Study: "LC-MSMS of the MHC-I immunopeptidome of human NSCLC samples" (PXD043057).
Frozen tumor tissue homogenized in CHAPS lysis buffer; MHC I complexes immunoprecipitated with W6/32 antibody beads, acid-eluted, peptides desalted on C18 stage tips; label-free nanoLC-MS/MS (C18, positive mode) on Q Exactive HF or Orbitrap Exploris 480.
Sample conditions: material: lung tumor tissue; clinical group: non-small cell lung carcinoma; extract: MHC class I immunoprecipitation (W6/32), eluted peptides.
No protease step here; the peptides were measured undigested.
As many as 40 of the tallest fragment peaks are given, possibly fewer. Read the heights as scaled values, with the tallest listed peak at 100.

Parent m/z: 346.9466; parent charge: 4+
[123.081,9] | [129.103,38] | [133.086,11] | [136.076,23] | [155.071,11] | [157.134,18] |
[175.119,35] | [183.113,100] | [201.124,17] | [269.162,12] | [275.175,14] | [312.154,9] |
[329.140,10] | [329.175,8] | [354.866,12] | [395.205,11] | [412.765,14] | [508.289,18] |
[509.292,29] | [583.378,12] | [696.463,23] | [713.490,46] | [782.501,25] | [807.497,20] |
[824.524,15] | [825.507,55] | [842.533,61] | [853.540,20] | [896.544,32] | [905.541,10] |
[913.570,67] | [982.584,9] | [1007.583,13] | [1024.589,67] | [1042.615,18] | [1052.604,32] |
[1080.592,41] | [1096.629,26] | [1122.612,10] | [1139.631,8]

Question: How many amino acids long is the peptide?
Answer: Its length is 11 residues.

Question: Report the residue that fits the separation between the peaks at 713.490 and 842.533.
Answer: Observed difference: 129.043. Matching residue: glutamate (E). Residue mass: 129.043.

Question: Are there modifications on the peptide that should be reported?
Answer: No, nothing to report.

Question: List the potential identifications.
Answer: EVNEAELLRRR (0.99)

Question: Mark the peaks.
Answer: 175.119 = y1, 713.490 = y5, 842.533 = y6, 913.570 = y7, 1042.615 = y8, 583.378 = y4-NH3, 696.463 = y5-NH3, 824.524 = y6-H2O, 825.507 = y6-NH3, 412.765 = y6-H2O(2+), 896.544 = y7-NH3, 1139.631 = y9-NH3, 201.124 = a2

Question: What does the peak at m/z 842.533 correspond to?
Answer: It is y6 at m/z 842.533: the last 6 residues (ELLRRR), charge 1+.